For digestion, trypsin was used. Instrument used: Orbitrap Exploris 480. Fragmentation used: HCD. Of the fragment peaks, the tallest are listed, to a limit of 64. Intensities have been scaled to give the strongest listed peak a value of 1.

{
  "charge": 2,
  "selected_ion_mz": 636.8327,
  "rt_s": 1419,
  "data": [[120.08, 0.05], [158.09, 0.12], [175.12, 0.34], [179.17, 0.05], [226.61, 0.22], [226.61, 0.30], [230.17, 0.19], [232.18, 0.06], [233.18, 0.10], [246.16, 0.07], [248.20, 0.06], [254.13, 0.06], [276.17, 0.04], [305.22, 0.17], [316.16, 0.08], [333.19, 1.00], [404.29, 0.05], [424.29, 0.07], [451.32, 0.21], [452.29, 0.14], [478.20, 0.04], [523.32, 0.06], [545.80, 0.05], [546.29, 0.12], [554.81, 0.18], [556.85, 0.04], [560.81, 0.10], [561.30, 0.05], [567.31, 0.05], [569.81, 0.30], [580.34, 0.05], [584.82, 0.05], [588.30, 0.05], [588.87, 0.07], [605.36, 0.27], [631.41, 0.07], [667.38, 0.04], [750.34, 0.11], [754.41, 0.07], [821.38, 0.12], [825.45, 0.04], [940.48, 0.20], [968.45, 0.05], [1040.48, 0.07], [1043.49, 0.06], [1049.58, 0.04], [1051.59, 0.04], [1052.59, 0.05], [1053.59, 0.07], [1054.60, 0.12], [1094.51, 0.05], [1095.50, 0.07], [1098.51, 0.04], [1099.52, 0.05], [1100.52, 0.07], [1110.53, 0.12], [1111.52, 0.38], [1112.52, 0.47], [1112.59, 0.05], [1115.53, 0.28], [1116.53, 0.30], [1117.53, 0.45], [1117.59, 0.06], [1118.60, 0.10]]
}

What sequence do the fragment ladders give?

From precursor m/z 636.8327 and charge 2+, the neutral mass comes to 1271.651 Da.

Series: y; read from: C-terminus; start: water plus a proton (19.018):
y1 175.12: +156.10 = R
y2 276.17: +101.05 = T
y3 333.19: +57.02 = G
y(n) 750.34: +417.15 = unidentified residues
y(n) 821.38: +71.04 = A
Interval from the last y ion to the full peptide (MH+): 451.28 = F with the terminal +304.21

b series read N-terminus first; origin at a proton (1.007):
b1 452.29: +451.28 = F with the terminal +304.21
b2 523.32: +71.03 = A
b3 580.34: +57.02 = G
b4 667.38: +87.04 = S
b5 754.41: +87.03 = S
b6 825.45: +71.04 = A
b7 940.48: +115.03 = D
Gap between the last b ion and the whole peptide (MH+, less water): 314.17 = unidentified residues

The matched peptide is [TMTpro]-FAGSSADGTR, calculated mass 1271.643 Da.

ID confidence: 0.99
Fragment assignments: imm F at 120.08 | y1-NH3 at 158.09 | y1 at 175.12 | y2 at 276.17 | cleaved tag at 305.22 | y3-NH3 at 316.16 | y3 at 333.19 | a1 at 424.29 | b1 at 452.29 | b2 at 523.32 | b3 at 580.34 | b4 at 667.38 | y8 at 750.34 | b5 at 754.41 | y9 at 821.38 | b6 at 825.45 | b7 at 940.48